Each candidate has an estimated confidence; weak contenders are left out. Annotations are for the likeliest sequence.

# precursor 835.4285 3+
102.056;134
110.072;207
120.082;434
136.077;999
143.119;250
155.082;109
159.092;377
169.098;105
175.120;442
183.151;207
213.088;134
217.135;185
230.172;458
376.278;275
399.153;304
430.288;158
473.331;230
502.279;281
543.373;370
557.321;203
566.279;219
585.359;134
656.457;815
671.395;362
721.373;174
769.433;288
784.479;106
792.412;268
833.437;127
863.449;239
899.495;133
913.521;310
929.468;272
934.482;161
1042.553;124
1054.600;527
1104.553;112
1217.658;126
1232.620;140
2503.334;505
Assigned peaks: y1 +R = 175.120; y4 +PVW = 557.321; y9 = 1104.553; b5 = 671.395; b6 +L = 784.479; b7 +E = 913.521; immonium E = 102.056; immonium F = 120.082; immonium W = 159.092; cleaved tag = 230.172
Ranked matches:
- (tmt)-ALGAELEPFGGEGFDVEPVWR (prob. 90%)
Molecular formula: C113[13C]4H171N26[15N]O34; Precursor error: +2.0 ppm; Cleavages seen: 6 of 20; From protein: Amidase (H16_A1882, Q0KAI8); Neutral mass: 2503.264 Da

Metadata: The sample was obtained from Cupriavidus necator H16. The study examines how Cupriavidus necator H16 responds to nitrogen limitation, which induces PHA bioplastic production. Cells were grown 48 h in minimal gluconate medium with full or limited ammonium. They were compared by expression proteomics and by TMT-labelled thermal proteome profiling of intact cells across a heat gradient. Sample details: strain: H16; material: cells. Digest: trypsin. Instrument for these spectra: Q Exactive. Peaks come from MaxQuant's processed lists, in which most multiply charged fragments are given as 1+.